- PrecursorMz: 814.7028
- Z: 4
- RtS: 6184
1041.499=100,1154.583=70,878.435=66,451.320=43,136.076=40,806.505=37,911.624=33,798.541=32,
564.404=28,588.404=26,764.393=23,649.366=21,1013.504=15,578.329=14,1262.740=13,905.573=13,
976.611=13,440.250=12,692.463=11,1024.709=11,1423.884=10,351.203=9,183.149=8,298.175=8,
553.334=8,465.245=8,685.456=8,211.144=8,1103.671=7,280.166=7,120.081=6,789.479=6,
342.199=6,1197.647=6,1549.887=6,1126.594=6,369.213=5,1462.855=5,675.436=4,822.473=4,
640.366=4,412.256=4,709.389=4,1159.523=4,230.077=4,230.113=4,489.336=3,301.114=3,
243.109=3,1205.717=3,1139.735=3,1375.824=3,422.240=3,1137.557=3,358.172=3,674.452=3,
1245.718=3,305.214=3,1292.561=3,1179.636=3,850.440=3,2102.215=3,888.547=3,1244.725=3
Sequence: [TMTpro]-C[Carbamidomethyl]LADNYIPLSAALSSLGTQAVNQLK[TMTpro] - 0.99
Elemental formula: C131[13C]14H241N33[15N]4O44S
Calculated mass: 3254.7830 Da
Precursor mass error: -0.3 ppm
Matched intensity: 77%
Bonds covered: 18 of 24
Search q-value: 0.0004
Measured neutral mass: 3254.782 Da
Marked peaks: y1 (451.320) | y2 (564.404) | y3 (692.463) | y4 (806.505) | y5 (905.573) | y6 (976.611) | y8 (1205.717) | y9 (1262.740) | y10 (1375.824) | y11 (1462.855) | y12 (1549.887) | y18 (2102.215) | b1 (465.245) | b2 (578.329) | b3 (649.366) | b4 (764.393) | b5 (878.435) | b6 (1041.499) | b7 (1154.583) | y3-H2O (674.452) | y3-NH3 (675.436) | y4-NH3 (789.479) | y5-NH3 (888.547) | y9-H2O (1244.725) | y9-NH3 (1245.718) | b7-NH3 (1137.557) | a5 (850.440) | a6 (1013.504) | a7 (1126.594) | int(IP-CO) (183.149) | int(IP) (211.144) | int(DN) (230.077) | int(TQ) (230.113) | int(NQ) (243.109) | int(PLS-H2O) (280.166) | int(PLS) (298.175) | int(ADN) (301.114) | int(GTQA) (358.172) | int(PLSA) (369.213) | int(PLSAA) (440.250) | int(PLSAAL) (553.334) | immonium Y (136.076) | cleaved tag (305.214)

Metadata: Source organism: Rattus norvegicus. Sample details: material: hippocampus; time: young adult (8 weeks old at start); tmt mix: ethanol gavage and water gavage rats; fraction: 19. Protease for the digest: trypsin. These spectra were measured on Q Exactive HF.